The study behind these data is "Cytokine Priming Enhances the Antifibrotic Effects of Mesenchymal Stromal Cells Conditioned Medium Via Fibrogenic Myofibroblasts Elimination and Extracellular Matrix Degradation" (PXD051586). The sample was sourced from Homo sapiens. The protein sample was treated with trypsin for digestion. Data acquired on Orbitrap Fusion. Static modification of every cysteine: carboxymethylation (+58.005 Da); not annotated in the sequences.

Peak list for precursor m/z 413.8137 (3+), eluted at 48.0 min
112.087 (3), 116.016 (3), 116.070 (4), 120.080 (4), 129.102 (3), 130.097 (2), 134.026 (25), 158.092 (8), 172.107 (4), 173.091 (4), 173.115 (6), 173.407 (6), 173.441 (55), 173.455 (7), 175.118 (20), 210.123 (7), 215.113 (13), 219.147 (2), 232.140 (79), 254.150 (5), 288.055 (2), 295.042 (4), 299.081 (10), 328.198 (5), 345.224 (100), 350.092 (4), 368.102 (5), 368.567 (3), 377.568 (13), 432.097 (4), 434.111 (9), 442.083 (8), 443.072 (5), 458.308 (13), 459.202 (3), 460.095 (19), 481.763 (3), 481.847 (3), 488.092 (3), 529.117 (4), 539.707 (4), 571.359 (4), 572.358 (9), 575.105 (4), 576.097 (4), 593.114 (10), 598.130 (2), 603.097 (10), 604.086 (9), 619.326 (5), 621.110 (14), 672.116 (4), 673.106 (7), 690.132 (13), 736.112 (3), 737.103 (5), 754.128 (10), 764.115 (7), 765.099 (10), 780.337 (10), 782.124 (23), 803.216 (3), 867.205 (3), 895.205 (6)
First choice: CCHCCLLGR
Estimated probability: 99%
Calculated mass: 1238.4188 Da | Error: +0.4 ppm | Backbone bonds with an ion: 8 of 8 | Protein match: Fibulin-1 (FBLN1, P23142) | Residues: 109-117 | Species: Homo sapiens | Neutral mass: 1238.419 Da | Order not shown by the fragments: none
Assigned peaks: 112.087 = imm R-NH3, 134.026 = a1, 158.092 = y1-NH3, 173.115 = y3^2, 175.118 = y1, 215.113 = y2-NH3, 232.140 = y2, 295.042 = a2, 299.081 = int. CH, 328.198 = y3-NH3, 345.224 = y3, 432.097 = a3, 442.083 = b3-H2O, 458.308 = y4, 459.202 = y7^2, 460.095 = b3, 539.707 = y8^2, 593.114 = a4, 603.097 = b4-H2O, 619.326 = y5, 621.110 = b4, 754.128 = a5, 764.115 = b5-H2O, 780.337 = y6, 782.124 = b5, 895.205 = b6